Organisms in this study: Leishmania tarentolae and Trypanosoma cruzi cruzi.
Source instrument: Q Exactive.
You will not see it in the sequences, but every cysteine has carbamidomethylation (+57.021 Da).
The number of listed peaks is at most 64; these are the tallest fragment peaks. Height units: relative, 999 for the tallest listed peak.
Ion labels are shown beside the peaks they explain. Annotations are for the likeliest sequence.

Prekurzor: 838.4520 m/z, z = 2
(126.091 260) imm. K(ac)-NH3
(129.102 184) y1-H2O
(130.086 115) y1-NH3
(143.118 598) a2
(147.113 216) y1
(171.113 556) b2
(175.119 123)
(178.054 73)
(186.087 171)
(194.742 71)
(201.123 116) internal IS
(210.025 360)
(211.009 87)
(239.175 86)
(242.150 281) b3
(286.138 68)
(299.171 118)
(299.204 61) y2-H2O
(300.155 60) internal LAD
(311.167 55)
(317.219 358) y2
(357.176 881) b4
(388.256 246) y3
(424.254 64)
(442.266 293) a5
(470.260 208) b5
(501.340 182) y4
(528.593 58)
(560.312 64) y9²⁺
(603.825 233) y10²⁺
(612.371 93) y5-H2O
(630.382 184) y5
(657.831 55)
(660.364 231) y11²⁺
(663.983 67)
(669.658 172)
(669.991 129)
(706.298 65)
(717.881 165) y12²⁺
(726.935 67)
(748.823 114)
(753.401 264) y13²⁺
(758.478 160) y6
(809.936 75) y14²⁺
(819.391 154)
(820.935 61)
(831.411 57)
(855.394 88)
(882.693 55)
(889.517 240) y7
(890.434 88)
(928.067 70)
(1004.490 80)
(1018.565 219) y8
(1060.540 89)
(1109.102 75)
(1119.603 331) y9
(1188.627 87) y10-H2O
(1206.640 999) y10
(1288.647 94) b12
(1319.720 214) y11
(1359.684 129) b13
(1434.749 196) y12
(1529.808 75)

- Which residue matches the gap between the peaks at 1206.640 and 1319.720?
  The distance between the peaks is 113.080, which fits the residue mass of leucine or isoleucine (L/I), 113.084.

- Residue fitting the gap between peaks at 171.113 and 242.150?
  Subtraction gives 71.037, which matches the residue mass of alanine (A) (71.037).

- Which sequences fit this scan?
  GLADISTEMKELAK(ac)K
Posterior probability: 0.99

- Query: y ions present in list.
  y1, y2, y3, y4, y5, y6, y7, y8, y9, y10, y11, y12, y13 and y14.

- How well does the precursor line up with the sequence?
  The error is +1.9 ppm relative to the theoretical m/z of 838.4504.

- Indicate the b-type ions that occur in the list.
  b2, b3, b4, b5, b12 and b13.

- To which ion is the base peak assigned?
  The ion y10 accounts for m/z 1206.640: the last 10 residues (STEMKELAKK), charge 1+.